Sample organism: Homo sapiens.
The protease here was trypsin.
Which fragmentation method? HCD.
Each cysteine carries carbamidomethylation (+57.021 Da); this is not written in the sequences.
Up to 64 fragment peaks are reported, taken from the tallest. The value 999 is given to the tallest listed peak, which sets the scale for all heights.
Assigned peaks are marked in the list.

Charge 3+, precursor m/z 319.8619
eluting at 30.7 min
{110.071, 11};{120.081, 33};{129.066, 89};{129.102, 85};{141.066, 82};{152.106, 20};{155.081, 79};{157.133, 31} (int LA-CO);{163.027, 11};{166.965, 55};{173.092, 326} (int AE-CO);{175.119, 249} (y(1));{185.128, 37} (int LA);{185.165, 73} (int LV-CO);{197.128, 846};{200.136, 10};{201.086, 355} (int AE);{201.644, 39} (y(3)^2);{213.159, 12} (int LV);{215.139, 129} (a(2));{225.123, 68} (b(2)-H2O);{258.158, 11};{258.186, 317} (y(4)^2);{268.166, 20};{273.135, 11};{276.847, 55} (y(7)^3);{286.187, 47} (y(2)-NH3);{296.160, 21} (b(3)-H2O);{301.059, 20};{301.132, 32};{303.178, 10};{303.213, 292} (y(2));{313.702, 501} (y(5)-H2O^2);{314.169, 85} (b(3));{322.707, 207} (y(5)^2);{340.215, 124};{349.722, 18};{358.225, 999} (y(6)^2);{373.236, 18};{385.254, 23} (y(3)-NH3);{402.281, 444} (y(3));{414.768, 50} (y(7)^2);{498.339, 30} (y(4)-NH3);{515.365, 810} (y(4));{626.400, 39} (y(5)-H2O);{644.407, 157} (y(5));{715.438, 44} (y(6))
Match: ELAELVKR - confident, 99%
PTMs: none
Theoretical neutral mass: 956.5655 Da
Precursor error: -1.7 ppm
Protein: Chromatin modification-related protein MEAF6 (MEAF6, Q9HAF1)
Neutral mass: 956.564 Da
Residues whose order the peaks leave open: none